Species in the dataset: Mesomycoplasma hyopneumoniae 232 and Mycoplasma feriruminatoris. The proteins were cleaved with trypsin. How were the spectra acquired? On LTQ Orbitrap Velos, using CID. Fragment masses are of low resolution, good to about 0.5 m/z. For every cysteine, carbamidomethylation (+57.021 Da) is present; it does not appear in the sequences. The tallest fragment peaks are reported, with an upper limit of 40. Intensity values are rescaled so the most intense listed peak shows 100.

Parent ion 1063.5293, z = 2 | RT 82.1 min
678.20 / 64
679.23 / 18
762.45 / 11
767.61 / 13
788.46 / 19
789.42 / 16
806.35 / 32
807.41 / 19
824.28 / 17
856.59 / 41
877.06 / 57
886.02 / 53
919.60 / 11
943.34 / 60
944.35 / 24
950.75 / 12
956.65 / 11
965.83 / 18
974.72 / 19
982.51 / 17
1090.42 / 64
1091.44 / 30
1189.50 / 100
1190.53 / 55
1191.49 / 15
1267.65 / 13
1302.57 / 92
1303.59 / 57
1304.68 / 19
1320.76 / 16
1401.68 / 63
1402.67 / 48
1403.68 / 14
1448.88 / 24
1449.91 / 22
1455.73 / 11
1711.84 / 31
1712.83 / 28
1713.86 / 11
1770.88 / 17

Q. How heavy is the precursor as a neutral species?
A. The calculation (m/z − 1.00728) × 2 returns 2125.044 Da.

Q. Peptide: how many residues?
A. 19 residues.

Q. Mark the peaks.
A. 678.20 is y6, 806.35 is y7, 943.34 is y8, 1090.42 is y9, 1189.50 is y10, 1302.57 is y11, 1401.68 is y12, 1711.84 is y15, 856.59 is y15++, 950.75 is y17++, 1320.76 is b12, 1448.88 is b13, 974.72 is b18++, 919.60 is b9-H2O, 679.23 is y6 isotope, 944.35 is y8 isotope, 1091.44 is y9 isotope, 1190.53 is y10 isotope, 1303.59 is y11 isotope, 1402.67 is y12 isotope, 1449.91 is b13 isotope, 1712.83 is y15 isotope

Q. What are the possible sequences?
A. ILTSPNVVIVFHQPNCGAC, confident, 99%

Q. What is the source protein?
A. Thioredoxin (trxA, Q600Q8, Mesomycoplasma hyopneumoniae), residues 16 to 34.

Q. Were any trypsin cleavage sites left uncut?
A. No.

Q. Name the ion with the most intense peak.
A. m/z 1189.50 corresponds to y10, i.e. the last 10 residues (VFHQPNCGAC), charge 1+.

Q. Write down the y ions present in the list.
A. y6, y7, y8, y9, y10, y11, y12, y15 and y17.